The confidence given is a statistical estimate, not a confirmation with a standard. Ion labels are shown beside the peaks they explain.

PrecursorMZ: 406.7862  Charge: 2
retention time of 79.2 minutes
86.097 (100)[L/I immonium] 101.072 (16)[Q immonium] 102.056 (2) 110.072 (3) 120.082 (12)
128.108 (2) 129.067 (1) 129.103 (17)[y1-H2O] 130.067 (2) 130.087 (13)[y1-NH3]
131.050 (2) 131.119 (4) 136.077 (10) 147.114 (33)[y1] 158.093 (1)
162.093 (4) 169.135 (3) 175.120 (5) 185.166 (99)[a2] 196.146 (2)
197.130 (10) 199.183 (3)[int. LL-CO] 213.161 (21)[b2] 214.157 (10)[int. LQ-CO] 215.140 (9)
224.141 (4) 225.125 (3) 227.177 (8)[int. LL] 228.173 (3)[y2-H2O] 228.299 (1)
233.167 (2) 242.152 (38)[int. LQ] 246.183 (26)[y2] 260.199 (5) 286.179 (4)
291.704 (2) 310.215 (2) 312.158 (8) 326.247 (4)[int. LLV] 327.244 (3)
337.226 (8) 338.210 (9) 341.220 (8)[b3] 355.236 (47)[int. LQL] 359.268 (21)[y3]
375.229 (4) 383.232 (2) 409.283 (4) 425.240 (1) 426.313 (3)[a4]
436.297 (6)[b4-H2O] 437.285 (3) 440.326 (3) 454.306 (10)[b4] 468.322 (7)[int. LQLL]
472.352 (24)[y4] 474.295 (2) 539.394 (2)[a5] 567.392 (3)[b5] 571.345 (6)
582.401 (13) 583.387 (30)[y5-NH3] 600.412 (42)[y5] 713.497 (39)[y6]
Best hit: VLQLLVK
Certainty: fairly high
Not ruled out: none close
Modified residues: none
Elemental formula: C39H73N9O9
Matched intensity: 80%
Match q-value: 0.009
Protein: TATA-binding protein interacting (TIP20) domain-containing protein (A0A8R2GDZ6)
Position in protein: 542-548
Protein's organism: Bombyx mori
Residues the ladder does not order: none

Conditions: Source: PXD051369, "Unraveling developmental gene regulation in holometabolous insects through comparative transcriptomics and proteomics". Source species: Bombyx mori. Recorded for this sample: material: whole animal; time: egg, freshly laid (white); stage: egg. The protease used was trypsin. The spectra come from Orbitrap Exploris 480, and fragmentation was by HCD.